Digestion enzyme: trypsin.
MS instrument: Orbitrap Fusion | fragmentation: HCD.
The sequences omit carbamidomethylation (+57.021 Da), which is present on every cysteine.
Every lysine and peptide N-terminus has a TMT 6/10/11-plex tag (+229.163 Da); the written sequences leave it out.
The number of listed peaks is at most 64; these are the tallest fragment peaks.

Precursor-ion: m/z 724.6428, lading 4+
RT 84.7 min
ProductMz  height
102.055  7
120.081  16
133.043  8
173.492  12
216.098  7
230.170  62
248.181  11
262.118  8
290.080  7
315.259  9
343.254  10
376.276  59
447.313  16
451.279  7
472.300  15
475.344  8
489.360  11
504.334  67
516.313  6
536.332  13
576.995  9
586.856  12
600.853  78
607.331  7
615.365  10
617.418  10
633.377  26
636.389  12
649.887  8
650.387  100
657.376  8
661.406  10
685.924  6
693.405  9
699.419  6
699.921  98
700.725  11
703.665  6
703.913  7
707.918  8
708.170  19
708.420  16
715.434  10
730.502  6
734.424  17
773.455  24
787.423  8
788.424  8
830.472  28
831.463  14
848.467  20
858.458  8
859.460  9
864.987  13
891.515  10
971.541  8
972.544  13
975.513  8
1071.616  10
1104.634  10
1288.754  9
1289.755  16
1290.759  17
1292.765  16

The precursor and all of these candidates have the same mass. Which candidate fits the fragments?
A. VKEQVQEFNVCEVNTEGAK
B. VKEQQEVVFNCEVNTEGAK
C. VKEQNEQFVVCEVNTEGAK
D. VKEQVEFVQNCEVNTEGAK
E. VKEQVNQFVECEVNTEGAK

VKEQQEVVFNCEVNTEGAK, labeled B.

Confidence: firm, 99%
Marked peaks:
102.055	imm. E
120.081	imm. F
133.043	imm. C(cam)
216.098	internal NT
230.170	whole tag
262.118	internal FN
290.080	internal CE
376.276	y1
447.313	y2
472.300	b4^2+
504.334	y3
536.332	b5^2+
600.853	b6^2+
615.365	y4-H2O
633.377	y4
650.387	b7^2+
699.921	b8^2+
734.424	y5
773.455	b9^2+
830.472	b10^2+
848.467	y6